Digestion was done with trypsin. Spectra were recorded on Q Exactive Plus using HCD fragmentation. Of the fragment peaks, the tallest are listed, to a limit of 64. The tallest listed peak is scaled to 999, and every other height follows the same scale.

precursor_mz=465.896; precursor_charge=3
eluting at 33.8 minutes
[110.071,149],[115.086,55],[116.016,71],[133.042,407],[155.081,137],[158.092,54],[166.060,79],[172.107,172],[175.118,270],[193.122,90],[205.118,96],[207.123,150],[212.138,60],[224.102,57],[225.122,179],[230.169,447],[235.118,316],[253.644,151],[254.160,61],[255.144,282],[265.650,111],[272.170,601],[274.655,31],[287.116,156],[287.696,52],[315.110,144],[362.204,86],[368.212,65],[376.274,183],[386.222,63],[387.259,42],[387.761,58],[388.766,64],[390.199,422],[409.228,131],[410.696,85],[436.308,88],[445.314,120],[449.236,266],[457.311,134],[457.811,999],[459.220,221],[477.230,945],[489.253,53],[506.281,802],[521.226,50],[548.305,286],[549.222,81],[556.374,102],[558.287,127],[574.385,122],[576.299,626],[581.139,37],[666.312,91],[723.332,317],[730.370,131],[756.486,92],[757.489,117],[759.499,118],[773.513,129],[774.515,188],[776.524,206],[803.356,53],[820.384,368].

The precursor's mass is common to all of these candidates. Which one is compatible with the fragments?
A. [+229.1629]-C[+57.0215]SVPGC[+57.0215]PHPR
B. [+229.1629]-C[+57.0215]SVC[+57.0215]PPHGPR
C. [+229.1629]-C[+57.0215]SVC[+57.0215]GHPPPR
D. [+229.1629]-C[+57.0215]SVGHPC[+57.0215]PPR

[+229.1629]-C[+57.0215]SVPGC[+57.0215]PHPR (A). Per candidate, the matched b and y ions number 14 for A, 7 for B, 7 for C and 7 for D.

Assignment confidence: almost certain, 99%
Ion assignments: y(1) = 175.12; y(2) = 272.17; y(3) = 409.23; y(3)^2 = 205.12; y(4) = 506.28; y(4)^2 = 253.64; y(5) = 666.31; y(6) = 723.33; y(7) = 820.38; y(7)^2 = 410.70; b(1) = 390.20; b(2) = 477.23; b(3) = 576.30; b(5) = 730.37; y(1)-NH3 = 158.09; y(2)-H2O = 254.16; y(2)-NH3 = 255.14; y(4)-NH3 = 489.25; y(7)-NH3 = 803.36; b(2)-H2O = 459.22; b(3)-H2O = 558.29; a(1) = 362.20; a(2) = 449.24; a(3) = 548.31; int PG = 155.08; int PH-CO = 207.12; int PH = 235.12; int PGC[+57.0215] = 315.11; int PGC[+57.0215]PH = 549.22; Imm-H = 110.07; Imm-C(cam) = 133.04; tag ion = 230.17